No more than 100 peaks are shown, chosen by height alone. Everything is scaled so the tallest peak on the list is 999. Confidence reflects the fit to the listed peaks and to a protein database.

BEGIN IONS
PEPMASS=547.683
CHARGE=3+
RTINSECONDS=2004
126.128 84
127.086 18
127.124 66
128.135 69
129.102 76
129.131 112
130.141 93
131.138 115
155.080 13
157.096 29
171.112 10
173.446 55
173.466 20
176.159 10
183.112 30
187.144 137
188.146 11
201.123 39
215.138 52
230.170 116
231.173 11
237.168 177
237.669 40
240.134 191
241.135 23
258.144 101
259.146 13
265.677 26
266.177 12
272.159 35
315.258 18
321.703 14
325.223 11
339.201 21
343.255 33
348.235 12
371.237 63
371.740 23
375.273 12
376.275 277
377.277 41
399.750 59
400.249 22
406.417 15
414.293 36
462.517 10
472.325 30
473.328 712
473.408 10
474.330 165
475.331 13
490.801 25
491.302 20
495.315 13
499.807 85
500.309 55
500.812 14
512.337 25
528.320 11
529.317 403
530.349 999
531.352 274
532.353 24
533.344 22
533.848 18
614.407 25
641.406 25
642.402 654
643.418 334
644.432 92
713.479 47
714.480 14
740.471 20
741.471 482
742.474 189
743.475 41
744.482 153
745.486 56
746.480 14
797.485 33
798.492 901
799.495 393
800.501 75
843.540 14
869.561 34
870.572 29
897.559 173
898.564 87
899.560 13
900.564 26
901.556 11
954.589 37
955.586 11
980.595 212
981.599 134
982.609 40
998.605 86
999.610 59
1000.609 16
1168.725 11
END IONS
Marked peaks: 126.128 = tag reporter, 127.086 = GP-CO internal, 127.124 = tag reporter, 128.135 = tag reporter, 129.102 = VG-CO internal, 129.131 = tag reporter, 130.141 = tag reporter, 131.138 = tag reporter, 155.080 = GP internal, 157.096 = VG internal, 171.112 = LG internal, 183.112 = VT-H2O internal, 187.144 = TL-CO internal, 188.146 = TL-CO internal iso1, 201.123 = VT internal, 215.138 = TL internal, 230.170 = intact tag, 231.173 = intact tag iso1, 237.168 = y2++, 237.669 = y2++ iso1, 240.134 = GVT-H2O internal, 241.135 = GVT-H2O internal iso1, 258.144 = GVT internal, 259.146 = GVT internal iso1, 265.677 = y3++, 266.177 = y3++ iso1, 272.159 = TLG internal, 315.258 = a1, 343.255 = b1, 376.275 = y1, 377.277 = y1 iso1, 414.293 = b2, 473.328 = y2, 474.330 = y2 iso1, 475.331 = y2 iso2, 512.337 = y3-H2O, 529.317 = b3, 530.349 = y3, 531.352 = y3 iso1, 532.353 = y3 iso2, 614.407 = a4, 642.402 = b4, 713.479 = a5, 714.480 = a5 iso1, 741.471 = b5, 742.474 = b5 iso1, 743.475 = b5 iso2, 744.482 = y5, 745.486 = y5 iso1, 798.492 = b6, 799.495 = b6 iso1, 800.501 = b6 iso2, 869.561 = a7, 870.572 = a7 iso1, 897.559 = b7, 898.564 = b7 iso1, 899.560 = b7 iso2, 900.564 = y7, 980.595 = b8-H2O, 981.599 = b8-H2O iso1, 982.609 = b8-H2O iso2, 998.605 = b8, 999.610 = b8 iso1, 1000.609 = b8 iso2
Likeliest peptide: [TMT6plex]-LADLVGVTLGPK[TMT6plex]
Conf.: 99%
Molecular formula: C70[13C]8H135N15[15N]2O20 | Calculated mass: 1640.0278 Da | Intensity explained: 87% | Backbone bonds with an ion: 11 of 11 | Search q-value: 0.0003 | Observed mass: 1640.027 Da | Order not shown by the fragments: none

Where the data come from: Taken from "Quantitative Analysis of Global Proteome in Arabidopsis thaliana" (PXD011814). The sample was prepared from Arabidopsis thaliana. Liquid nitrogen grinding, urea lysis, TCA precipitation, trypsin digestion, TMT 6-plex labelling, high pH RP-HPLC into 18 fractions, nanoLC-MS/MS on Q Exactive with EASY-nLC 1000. The sample: material: seedling. The sample was digested using trypsin. Spectra were recorded on Q Exactive using HCD fragmentation.